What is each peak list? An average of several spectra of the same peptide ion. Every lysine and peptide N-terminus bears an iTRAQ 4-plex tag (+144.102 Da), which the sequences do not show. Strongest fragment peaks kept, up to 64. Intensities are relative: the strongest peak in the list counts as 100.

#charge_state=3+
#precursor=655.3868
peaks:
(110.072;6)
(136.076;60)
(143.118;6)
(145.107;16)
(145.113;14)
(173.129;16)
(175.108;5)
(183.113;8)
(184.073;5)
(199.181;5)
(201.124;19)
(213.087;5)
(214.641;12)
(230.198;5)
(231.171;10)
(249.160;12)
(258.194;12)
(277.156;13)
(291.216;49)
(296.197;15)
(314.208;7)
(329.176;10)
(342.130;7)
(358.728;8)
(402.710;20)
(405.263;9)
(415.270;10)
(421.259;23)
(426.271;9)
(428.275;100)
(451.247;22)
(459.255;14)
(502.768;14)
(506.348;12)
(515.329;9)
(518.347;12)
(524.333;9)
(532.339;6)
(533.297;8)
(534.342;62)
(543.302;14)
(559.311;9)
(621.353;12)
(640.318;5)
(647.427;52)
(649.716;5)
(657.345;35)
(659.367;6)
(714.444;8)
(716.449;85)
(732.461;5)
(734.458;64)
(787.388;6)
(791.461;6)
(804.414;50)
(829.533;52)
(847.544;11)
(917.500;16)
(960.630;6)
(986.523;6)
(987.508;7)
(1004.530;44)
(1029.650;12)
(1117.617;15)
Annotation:
428.28 → y2
716.45 → b5-H2O
734.46 → b5
534.34 → b3
136.08 → immonium Y
829.53 → b6-H2O
647.43 → b4
804.41 → y5
291.22 → y1
1004.53 → y7
657.35 → y4
421.26 → b2
402.71 → y5++
201.12 → LS internal
145.11 → whole tag
917.50 → y6
173.13 → LS-CO internal
296.20 → LLS-H2O internal
1117.62 → y8
459.26 → y6++
502.77 → y7++
543.30 → y3
277.16 → YL internal
258.19 → b1
214.64 → y2++
506.35 → a3
249.16 → YL-CO internal
1029.65 → b8-H2O
847.54 → b6
329.18 → y4++
559.31 → y8++
183.11 → LS-H2O internal
987.51 → y7-NH3
314.21 → LLS internal
787.39 → y5-NH3
986.52 → y7-H2O
110.07 → immonium H
659.37 → y10++
960.63 → b7
230.20 → a1
649.72 → precursor-NH3+++
640.32 → y4-NH3
Peptide call: IYLLSIISLFNDHK (0.99)
Mods: only the fixed ones
Molecular formula: C88[13C]6H150N20[15N]2O23
Monoisotopic mass: 1963.1386 Da
Share of listed intensity explained: 84%
Bonds covered: 13 of 13
Stretches of unproven order: none

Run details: Species sampled: Plasmodium falciparum. The method of fragmentation was HCD.